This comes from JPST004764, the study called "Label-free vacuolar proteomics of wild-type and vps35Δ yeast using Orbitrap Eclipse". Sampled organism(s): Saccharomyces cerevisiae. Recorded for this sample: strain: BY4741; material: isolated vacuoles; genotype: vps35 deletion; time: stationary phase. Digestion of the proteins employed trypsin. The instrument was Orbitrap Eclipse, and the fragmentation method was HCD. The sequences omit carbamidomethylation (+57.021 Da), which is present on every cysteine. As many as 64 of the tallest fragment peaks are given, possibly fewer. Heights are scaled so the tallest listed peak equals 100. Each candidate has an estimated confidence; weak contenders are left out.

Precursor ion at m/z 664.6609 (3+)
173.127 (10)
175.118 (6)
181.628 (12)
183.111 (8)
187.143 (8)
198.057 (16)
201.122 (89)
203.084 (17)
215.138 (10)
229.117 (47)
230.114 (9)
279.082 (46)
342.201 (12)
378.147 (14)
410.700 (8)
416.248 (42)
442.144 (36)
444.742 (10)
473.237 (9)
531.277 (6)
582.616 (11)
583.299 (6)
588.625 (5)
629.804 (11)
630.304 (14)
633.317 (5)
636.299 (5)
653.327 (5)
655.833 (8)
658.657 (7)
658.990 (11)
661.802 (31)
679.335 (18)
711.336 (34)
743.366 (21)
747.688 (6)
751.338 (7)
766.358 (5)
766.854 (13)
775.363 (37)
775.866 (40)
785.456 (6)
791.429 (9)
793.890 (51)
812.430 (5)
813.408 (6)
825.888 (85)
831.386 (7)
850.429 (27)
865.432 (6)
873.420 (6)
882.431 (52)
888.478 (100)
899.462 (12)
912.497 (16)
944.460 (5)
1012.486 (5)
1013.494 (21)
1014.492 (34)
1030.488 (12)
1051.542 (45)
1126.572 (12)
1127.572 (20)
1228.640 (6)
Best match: DLLTQVSEEQEM[+15.9949]ELRR 90%
Mods: oxidation on M12
Molecular formula: C81H138N24O32S
Precursor error: -1.1 ppm
Share of listed intensity explained: 49%
Bonds covered: 6 of 15
Source protein: Protein SSO2 (SSO2, P39926)
Taxon: Saccharomyces cerevisiae
Measured neutral mass: 1990.961 Da
Stretches of unproven order: D1-L2, S7-R15
Ions assigned:
mz,ion
201.12,a_2
825.89,y_13^2
882.43,y_14^2
793.89,y_13-64^2
229.12,b_2
775.87,y_12^2 isotope
775.36,y_12^2
711.34,y_11^2
661.80,y_10^2
850.43,y_14-64^2
743.37,y_12-64^2
679.34,y_11-64^2
630.30,y_10-64^2 isotope
766.85,y_12-17^2
342.20,b_3
658.99,parent-17^3
629.80,y_10-64^2
658.66,parent-18^3
873.42,y_14-18^2
175.12,y_1
766.36,y_12-18^2
588.63,y_14^3
Likely interfering peptide: M[+15.9949]MYPFLDPATK (2+), giving b_2 279.08, y_4 416.25, b_3 442.14, y_5 531.28, y_7 791.43, y_8 888.48, y_9 1051.54